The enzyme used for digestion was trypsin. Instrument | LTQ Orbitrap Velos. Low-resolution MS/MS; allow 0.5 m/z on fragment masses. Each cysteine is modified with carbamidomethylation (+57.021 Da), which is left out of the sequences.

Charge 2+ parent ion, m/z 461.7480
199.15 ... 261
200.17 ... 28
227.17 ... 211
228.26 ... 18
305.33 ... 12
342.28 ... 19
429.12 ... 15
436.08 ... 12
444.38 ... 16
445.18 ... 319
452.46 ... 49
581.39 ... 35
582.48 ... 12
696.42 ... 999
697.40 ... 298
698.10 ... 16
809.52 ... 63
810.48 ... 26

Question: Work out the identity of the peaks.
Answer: 696.42 = y6, 697.40 = y6+i, 199.15 = a2, 227.17 = b2, 809.52 = y7, 452.46 = y4, 581.39 = y5, 810.48 = y7+i, 342.28 = b3, 582.48 = y5+i, 305.33 = y3

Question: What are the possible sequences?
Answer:
* IIDEFTGK 99%

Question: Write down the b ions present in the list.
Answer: b2 and b3.

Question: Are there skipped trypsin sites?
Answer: Count: 0.

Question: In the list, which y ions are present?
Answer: y3, y4, y5, y6 and y7.

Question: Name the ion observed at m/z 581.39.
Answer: m/z 581.39 is labelled y5, which refers to the last 5 residues (EFTGK), charge 1+.